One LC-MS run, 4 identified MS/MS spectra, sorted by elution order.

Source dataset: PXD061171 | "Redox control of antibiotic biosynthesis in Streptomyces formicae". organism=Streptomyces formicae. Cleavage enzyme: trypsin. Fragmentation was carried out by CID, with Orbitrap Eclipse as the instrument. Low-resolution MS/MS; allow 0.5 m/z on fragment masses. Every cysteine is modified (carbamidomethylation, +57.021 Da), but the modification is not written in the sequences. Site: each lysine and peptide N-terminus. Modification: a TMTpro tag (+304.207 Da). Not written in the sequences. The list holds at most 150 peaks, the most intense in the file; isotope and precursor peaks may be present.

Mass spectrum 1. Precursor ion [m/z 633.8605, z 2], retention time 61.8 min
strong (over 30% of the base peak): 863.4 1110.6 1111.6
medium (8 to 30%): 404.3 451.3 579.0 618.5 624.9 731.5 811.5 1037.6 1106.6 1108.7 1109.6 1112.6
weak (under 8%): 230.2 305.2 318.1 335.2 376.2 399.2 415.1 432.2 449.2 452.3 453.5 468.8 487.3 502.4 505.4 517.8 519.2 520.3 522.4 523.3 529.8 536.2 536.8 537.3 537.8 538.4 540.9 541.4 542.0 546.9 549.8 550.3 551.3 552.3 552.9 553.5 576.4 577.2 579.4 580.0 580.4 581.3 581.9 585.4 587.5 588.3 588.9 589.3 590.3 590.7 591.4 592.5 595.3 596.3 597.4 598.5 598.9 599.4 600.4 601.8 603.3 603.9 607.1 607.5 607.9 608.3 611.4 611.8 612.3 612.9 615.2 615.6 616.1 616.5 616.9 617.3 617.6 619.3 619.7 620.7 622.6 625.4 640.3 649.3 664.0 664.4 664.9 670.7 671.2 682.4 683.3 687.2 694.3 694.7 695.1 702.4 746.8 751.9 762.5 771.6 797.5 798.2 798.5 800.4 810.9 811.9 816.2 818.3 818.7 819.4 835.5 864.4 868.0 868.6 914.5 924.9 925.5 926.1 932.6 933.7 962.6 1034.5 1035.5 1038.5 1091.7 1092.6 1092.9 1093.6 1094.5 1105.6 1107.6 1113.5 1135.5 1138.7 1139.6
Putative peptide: VTILSNCR
Probability: 99%
Molecular formula: C47[13C]7H96N14[15N]2O16S; Precursor neutral mass: 1265.706 Da
Assigned peaks:
y2	335.2
y4	536.2
y5	649.3
y6	762.5
y7	863.4
b1	404.3
b2	505.4
b3	618.5
b4	731.5
b5	818.7
b6	932.6
b7	1092.6
y2-NH3	318.1
y4-NH3	519.2
b3-H2O	600.4
b6-H2O	914.5
a1	376.2
parent-H2O²⁺	624.9
y4-NH3 M+1	520.3
b3 M+1	619.3
y7 M+1	864.4
b6 M+1	933.7

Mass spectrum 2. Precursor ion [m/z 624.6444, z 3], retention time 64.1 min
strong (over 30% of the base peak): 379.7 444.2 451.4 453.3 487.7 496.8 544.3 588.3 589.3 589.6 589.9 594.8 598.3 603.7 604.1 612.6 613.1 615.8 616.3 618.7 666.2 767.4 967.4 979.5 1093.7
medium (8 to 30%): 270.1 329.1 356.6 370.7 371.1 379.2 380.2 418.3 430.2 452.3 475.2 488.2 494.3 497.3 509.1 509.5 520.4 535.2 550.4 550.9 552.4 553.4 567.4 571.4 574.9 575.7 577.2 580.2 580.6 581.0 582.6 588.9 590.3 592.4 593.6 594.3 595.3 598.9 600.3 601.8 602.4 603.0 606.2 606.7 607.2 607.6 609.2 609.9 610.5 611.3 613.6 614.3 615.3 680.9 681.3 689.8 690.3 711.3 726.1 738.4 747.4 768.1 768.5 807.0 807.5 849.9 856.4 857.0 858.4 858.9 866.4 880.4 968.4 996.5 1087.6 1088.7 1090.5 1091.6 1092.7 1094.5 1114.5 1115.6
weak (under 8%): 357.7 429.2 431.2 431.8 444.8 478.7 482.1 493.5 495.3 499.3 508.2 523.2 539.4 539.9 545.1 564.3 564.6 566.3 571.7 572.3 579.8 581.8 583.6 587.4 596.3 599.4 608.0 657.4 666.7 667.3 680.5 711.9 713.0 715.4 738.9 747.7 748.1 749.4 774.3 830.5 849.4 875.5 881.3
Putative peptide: SGAHTFSITGDN(+0.98)GFR
Probability: 98%
Molecular formula: C75[13C]7H123N21[15N]2O27; Precursor neutral mass: 1870.911 Da
Assigned peaks:
y3	379.2
y4	494.3
y5	609.2
y6	666.2
y7	767.4
y8	880.4
y9	967.4
y10	1114.5
b3	520.4
b4	657.4
b5²⁺	379.7
b6²⁺	453.3
b7²⁺	496.8
b9²⁺	604.1
b11²⁺	689.8
b12²⁺	747.4
parent-H2O³⁺	618.7
y4 M+1	495.3
y8 M+1	881.3
y9 M+1	968.4
y10 M+1	1115.6

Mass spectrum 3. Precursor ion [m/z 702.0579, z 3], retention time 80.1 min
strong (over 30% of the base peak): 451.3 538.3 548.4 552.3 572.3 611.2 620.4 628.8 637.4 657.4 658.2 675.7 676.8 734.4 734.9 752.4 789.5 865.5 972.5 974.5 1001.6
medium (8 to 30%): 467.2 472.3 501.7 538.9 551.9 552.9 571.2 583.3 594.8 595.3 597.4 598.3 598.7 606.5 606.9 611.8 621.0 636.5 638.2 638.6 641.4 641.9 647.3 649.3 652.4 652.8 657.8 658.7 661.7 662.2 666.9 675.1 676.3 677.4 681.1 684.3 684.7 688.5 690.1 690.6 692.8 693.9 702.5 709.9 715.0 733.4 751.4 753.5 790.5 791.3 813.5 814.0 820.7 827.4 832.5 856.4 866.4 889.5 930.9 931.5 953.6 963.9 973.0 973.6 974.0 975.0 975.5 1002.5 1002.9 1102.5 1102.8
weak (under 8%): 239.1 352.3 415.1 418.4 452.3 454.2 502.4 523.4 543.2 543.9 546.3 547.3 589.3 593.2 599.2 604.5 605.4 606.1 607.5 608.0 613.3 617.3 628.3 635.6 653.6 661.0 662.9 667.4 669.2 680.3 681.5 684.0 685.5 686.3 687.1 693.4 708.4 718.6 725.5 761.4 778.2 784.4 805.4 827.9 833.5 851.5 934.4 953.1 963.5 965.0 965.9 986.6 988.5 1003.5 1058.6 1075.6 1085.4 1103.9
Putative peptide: LEEIPDTHLDWK
Probability: 99%
Molecular formula: C84[13C]14H152N18[15N]4O28; Precursor neutral mass: 2103.152 Da
Assigned peaks:
y1	451.3
y2	637.4
y3	752.4
y4	865.5
y8²⁺	658.2
y9²⁺	715.0
b1	418.4
b2	547.3
b4	789.5
b6	1001.6
b7²⁺	551.9
b8²⁺	620.4
b10²⁺	734.4
b11²⁺	827.4
y1 M+1	452.3
y3 M+1	753.5
b4 M+1	790.5
y4 M+1	866.4
b6 M+1	1002.5

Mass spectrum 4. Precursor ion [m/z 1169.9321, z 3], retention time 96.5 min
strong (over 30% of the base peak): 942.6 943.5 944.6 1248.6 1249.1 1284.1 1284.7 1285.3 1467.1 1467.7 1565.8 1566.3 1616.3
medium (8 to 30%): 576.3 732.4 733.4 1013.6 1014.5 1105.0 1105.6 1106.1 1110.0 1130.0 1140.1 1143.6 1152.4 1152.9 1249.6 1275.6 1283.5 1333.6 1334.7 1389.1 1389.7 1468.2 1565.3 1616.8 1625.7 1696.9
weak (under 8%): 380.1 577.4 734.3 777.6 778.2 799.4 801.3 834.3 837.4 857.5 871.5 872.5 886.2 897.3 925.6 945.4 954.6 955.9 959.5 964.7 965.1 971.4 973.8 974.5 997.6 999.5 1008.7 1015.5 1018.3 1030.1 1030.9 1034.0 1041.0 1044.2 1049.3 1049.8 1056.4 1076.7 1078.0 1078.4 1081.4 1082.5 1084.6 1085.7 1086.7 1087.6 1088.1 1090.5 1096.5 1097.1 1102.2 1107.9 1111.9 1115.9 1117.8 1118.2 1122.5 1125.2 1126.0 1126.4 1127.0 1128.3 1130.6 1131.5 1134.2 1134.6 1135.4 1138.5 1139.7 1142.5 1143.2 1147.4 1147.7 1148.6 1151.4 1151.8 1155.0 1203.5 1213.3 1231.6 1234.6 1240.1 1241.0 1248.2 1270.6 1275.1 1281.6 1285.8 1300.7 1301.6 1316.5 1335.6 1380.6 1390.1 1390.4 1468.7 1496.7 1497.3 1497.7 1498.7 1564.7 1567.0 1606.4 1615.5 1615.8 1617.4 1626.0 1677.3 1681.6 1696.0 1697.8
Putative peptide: FLYASTCSVYGAAGGGELVSEAAPLRPVTPY
Probability: 85%
Molecular formula: C153[13C]7H244N36[15N]2O48S; Precursor neutral mass: 3506.774 Da
Assigned peaks:
y3	380.1
y5	576.3
y6	732.4
y8	942.6
y9	1013.6
y10	1084.6
y12	1300.7
b7	1147.7
b8	1234.6
b9	1333.6
b10	1496.7
b13	1696.0
b19²⁺	1105.0
b23²⁺	1284.1
b25²⁺	1389.1
b26²⁺	1467.1
b28²⁺	1565.3
y5 M+1	577.4
y10 M+1	1085.7
b9 M+1	1334.7